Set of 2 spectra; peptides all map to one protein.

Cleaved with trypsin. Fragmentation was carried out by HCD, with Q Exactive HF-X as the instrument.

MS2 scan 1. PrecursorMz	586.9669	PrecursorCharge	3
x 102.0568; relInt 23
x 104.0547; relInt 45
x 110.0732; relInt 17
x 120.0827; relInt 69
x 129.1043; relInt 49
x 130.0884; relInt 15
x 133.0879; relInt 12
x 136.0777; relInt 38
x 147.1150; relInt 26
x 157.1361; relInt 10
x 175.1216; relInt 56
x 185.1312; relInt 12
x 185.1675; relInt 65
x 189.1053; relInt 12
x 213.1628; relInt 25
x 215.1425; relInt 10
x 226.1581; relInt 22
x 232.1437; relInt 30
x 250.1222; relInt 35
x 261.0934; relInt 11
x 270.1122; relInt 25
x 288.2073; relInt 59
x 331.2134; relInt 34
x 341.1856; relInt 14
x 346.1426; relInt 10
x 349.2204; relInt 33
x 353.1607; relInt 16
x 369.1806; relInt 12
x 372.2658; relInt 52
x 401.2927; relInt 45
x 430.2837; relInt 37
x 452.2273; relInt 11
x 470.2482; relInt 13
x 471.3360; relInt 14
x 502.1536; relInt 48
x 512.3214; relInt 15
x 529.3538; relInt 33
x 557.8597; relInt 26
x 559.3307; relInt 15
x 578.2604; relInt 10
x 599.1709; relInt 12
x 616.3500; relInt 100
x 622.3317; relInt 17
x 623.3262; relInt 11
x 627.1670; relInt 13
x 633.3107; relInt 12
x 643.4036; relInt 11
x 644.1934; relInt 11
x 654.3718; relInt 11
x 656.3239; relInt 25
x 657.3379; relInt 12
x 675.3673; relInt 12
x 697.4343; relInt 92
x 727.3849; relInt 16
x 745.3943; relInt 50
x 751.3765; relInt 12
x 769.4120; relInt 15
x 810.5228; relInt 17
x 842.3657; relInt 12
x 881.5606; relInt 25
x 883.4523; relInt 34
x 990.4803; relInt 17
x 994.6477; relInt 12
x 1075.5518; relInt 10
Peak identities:
| m/z | ion |
|---|---|
| 175.12 | y1 +R |
| 232.14 | y2 +G |
| 331.21 | y3 +V |
| 430.28 | y4 +V |
| 559.33 | y5 +E |
| 616.35 | y6 +G |
| 745.39 | y7 +E |
| 990.48 | y10 +GGM |
| 353.16 | b3 +TNH |
| 452.23 | b4 +V |
| 656.32 | b6 +GF |
| 769.41 | b7 +I |
| 883.45 | b9 +GG |
| 727.38 | y7-H2O |
| 102.06 | imm(E) |
| 104.05 | imm(M) |
| 110.07 | imm(H) |
| 120.08 | imm(F) |
Peptide: TNHVGFIGGMEGEVVGR
ID confidence: 99%

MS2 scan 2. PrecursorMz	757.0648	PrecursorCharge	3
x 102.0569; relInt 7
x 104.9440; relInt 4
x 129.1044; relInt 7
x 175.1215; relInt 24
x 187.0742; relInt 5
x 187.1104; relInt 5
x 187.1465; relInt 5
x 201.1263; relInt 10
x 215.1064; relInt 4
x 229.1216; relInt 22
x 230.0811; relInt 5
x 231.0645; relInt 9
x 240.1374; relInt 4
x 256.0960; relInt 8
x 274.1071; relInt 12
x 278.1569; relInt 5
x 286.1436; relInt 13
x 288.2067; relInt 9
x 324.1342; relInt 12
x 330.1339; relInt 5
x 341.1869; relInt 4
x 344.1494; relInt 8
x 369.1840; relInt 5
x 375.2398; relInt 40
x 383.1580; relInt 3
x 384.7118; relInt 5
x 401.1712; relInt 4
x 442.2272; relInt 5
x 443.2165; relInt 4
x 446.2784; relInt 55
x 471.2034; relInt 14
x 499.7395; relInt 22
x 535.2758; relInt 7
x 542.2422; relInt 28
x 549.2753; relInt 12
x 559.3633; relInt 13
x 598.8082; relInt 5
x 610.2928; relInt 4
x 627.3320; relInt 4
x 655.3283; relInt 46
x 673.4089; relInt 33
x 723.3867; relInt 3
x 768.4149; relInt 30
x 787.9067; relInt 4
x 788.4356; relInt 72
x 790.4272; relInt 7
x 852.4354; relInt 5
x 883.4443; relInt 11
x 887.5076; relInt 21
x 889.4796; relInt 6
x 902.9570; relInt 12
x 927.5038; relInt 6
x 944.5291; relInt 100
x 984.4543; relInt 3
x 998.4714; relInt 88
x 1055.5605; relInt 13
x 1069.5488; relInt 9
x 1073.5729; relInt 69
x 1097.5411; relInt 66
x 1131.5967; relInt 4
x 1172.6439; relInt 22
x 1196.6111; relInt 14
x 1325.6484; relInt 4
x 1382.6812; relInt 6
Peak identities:
| m/z | ion |
|---|---|
| 175.12 | y1 +R |
| 288.21 | y2 +I |
| 375.24 | y3 +S |
| 446.28 | y4 +A |
| 559.36 | y5 +I |
| 673.41 | y6 +N |
| 788.44 | y7 +D |
| 887.51 | y8 +V |
| 944.53 | y9 +G |
| 1073.57 | y10 +E |
| 1172.64 | y11 +V |
| 187.07 | b2 +DA |
| 324.13 | b3 +H |
| 471.20 | b4 +F |
| 542.24 | b5 +A |
| 655.33 | b6 +L |
| 768.41 | b7 +I |
| 384.71 | b7++ |
| 883.44 | b8 +D |
| 442.23 | b8++ |
| 998.47 | b9 +D |
| 499.74 | b9++ |
| 1097.54 | b10 +V |
| 549.28 | b10++ |
| 1196.61 | b11 +V |
| 598.81 | b11++ |
| 1325.65 | b12 +E |
| 1382.68 | b13 +G |
| 927.50 | y9-NH3 |
| 1055.56 | y10-H2O |
| 627.33 | a6 |
| 1069.55 | a10 |
| 187.11 | internal DV-CO |
| 201.13 | internal SI |
| 215.11 | internal DV |
| 229.12 | internal ID |
| 230.08 | internal DN |
| 231.06 | internal DD |
| 286.14 | internal VEG |
| 330.13 | internal DDV |
| 344.15 | internal IDD |
| 401.17 | internal EGVD |
| 443.22 | internal IDDV |
| 102.06 | imm(E) |
Peptide: DAHFALIDDVVEGVDNIASIR
ID confidence: 99%

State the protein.
BMP family ABC transporter substrate-binding protein (nupN, A0A1D2KQK5, Brochothrix thermosphacta).

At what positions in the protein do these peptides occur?
DAHFALIDDVVEGVDNIASIR (125-145), TNHVGFIGGMEGEVVGR (165-181).

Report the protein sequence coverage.
38/354 residues (11%).